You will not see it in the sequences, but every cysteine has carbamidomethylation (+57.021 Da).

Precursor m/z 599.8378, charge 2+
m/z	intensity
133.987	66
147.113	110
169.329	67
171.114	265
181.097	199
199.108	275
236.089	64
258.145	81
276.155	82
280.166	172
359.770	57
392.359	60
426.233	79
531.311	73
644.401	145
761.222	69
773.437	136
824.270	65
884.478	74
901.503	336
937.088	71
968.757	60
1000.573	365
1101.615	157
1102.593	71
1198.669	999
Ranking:
- PTVQELAALEK [99%]
Formula: C53H91N13O18
Calculated monoisotopic mass: 1197.6605 Da
Mass error: +0.5 ppm
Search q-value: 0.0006
Termini: one end was not made by the enzyme
Order not shown by the fragments: A7-L9
Identified fragments:
mz,ion
147.11,y1 +K
276.16,y2 +E
531.31,y5 +AAL
644.40,y6 +L
773.44,y7 +E
901.50,y8 +Q
1000.57,y9 +V
1101.62,y10 +T
199.11,b2 +PT
426.23,b4 +VQ
258.15,y2-H2O
884.48,y8-NH3
181.10,b2-H2O
280.17,b3-H2O
171.11,a2
1198.67,parent

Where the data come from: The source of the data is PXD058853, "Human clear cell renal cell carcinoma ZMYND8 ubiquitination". Species: Homo sapiens. Recorded for this sample: strain: HEK293T; material: cell lysate immunoprecipitate; genotype: overexpression of tagged ZMYND8, ubiquitin and SPOP. The peptides result from digestion with trypsin. Instrument of acquisition: LTQ Orbitrap Elite. Fragment m/z values are singly charged equivalents where a charge could be assigned, and as recorded otherwise.